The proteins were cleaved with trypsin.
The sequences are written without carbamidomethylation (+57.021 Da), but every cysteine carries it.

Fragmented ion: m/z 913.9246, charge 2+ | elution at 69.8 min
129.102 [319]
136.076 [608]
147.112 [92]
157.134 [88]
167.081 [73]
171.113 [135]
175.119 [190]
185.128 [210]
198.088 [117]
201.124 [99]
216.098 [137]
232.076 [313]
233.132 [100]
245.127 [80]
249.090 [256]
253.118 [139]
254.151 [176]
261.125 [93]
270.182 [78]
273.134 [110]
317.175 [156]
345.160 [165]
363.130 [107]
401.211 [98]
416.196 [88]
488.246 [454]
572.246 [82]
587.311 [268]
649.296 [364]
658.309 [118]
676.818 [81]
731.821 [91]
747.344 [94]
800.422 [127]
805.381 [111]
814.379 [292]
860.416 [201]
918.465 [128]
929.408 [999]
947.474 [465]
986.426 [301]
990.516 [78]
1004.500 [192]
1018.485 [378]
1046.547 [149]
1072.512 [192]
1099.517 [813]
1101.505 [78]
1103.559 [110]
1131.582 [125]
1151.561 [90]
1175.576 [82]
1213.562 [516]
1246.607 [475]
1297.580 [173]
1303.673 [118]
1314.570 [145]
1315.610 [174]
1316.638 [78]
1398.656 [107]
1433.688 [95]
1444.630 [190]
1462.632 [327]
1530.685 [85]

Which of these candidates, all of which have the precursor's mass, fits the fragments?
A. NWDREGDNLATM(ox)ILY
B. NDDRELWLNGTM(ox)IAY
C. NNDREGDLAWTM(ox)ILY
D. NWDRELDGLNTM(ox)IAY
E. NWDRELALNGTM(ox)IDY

Candidate D.

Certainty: 99%
Ion assignments: y(2) = 253.118, b(4) = 572.246, b(6) = 814.379, b(7) = 929.408, b(8) = 986.426, b(9) = 1099.517, b(10) = 1213.562, b(11)-NH3 = 1297.580, b(11)-NH3++ = 649.296, b(12)-NH3 = 1444.630, a(2) = 273.134, int NTM(ox) = 363.130, immonium Y = 136.076